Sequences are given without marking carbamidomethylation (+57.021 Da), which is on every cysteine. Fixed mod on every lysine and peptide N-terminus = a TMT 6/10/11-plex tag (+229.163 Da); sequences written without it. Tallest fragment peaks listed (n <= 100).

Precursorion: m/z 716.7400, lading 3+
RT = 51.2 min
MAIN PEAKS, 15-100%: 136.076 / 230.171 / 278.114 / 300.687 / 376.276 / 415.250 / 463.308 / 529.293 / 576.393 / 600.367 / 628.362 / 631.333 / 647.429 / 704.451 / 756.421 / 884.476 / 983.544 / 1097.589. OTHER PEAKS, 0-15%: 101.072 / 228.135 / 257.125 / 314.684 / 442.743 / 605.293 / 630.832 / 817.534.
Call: GQNVQQVNYAIGALSK
Confidence in the match: 0.99
Modifications: only the fixed ones
Molecular formula: C89[13C]8H160N24[15N]2O28
Monoisotopic mass: 2147.2104 Da
Explained intensity: 90%
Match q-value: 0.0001
Protein match: Myosin heavy chain 7-like isoform X1 (myh7l, A0AC58H620)
Stretches of unproven order: G1-Q2, Y9-A10
Peaks accounted for: {"376.276": "y1 +K", "463.308": "y2 +S", "576.393": "y3 +L", "647.429": "y4 +A", "704.451": "y5 +G", "817.534": "y6 +I", "415.250": "b2 +GQ", "529.293": "b3 +N", "628.362": "b4 +V", "756.421": "b5 +Q", "884.476": "b6 +Q", "983.544": "b7 +V", "1097.589": "b8 +N", "600.367": "a4", "228.135": "int. VQ", "257.125": "int. QQ", "278.114": "int. NY", "101.072": "Q immonium", "136.076": "Y immonium", "230.171": "cleaved tag"}

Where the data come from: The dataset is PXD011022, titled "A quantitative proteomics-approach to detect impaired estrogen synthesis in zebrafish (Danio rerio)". The sample under study is from Danio rerio. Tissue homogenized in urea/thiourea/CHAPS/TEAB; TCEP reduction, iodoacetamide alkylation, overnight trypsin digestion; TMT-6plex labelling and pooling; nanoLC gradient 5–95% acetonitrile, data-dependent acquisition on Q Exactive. Experimental condition: material: liver; time: 21 days exposure. enzyme=trypsin. Tandem mass spectra were obtained on Q Exactive.